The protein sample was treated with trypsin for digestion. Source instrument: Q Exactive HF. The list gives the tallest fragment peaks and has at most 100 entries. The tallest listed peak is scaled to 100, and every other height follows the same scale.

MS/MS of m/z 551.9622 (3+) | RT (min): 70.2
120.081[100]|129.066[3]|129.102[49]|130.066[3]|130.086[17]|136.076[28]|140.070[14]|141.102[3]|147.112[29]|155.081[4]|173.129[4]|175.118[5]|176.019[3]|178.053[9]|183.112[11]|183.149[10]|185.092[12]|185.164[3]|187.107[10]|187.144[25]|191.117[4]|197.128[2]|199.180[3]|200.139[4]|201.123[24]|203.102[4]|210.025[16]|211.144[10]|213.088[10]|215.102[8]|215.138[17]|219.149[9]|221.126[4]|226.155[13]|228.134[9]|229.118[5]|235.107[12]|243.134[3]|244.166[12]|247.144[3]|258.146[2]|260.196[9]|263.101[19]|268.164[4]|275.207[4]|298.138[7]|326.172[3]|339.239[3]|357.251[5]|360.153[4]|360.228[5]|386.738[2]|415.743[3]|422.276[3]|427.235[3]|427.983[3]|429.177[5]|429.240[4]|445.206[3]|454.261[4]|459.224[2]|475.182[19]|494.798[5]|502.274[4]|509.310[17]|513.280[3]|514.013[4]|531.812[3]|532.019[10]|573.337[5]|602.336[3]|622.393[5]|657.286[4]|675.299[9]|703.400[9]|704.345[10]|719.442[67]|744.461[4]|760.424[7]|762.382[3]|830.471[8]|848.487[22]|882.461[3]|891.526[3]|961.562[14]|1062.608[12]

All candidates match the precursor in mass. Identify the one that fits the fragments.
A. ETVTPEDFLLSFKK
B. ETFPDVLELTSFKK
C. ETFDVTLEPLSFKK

Answer: C
Matched fragment ions of the b and y series: 5 for A, 4 for B and 11 for C.

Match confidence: high
Fragment matches:
y1	147.11
y2	275.21
y3	422.28
y4	509.31
y5	622.39
y6	719.44
y6++	360.23
y7	848.49
y8	961.56
y9	1062.61
y9++	531.81
y1-H2O	129.10
y1-NH3	130.09
y7-H2O	830.47
y7-H2O++	415.74
y12-H2O++	703.40
b2-H2O	213.09
b3-H2O	360.15
b4-H2O	475.18
b6-H2O	675.30
a2	203.10
int(VT-CO)	173.13
int(VT-H2O)	183.11
int(PL-CO)	183.15
int(DV-CO)	187.11
int(TL-CO)	187.14
int(TL-H2O)	197.13
int(VT)	201.12
int(PL)	211.14
int(DV)	215.10
int(TL)	215.14
int(SF)	235.11
int(LE)	243.13
int(FD)	263.10
int(PLSFK)	573.34
imm. F	120.08